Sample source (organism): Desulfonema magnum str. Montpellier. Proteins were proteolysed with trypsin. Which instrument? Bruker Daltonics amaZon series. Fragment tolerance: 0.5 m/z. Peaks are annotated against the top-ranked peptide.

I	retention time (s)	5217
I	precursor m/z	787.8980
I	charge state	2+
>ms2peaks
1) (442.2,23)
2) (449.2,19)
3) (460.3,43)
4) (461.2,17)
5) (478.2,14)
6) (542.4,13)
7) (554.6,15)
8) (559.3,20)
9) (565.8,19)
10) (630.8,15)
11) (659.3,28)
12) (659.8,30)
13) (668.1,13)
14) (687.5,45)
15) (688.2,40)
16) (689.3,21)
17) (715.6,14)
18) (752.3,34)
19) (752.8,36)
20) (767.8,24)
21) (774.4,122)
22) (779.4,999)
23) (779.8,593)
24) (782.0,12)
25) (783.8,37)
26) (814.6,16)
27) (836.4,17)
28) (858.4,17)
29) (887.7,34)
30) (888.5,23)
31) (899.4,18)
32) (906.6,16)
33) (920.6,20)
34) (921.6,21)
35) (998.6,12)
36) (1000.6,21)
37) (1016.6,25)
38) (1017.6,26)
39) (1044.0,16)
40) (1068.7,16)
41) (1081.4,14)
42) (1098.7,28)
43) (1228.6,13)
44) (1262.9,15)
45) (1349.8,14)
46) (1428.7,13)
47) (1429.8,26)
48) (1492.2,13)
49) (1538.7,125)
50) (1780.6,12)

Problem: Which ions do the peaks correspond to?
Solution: b5-18 = 442.2, b5 = 460.3, b5+i = 461.2, y6 = 687.5, y7 = 774.4, p-18^2 = 779.4, p-17^2 = 779.8, y8 = 887.7, b9 = 888.5, y9-18 = 998.6, y9 = 1016.6, y10-17 = 1098.7, b12 = 1228.6

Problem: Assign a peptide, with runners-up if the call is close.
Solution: APGSFVEISPQDAEK
Probability: 0.99

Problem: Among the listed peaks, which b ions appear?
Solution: b5, b9 and b12.

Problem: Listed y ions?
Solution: y6, y7, y8 and y9.

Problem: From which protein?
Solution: nitrate reductase (cytochrome) (dnm_034450, A0A975BKU2), residues 454 to 468.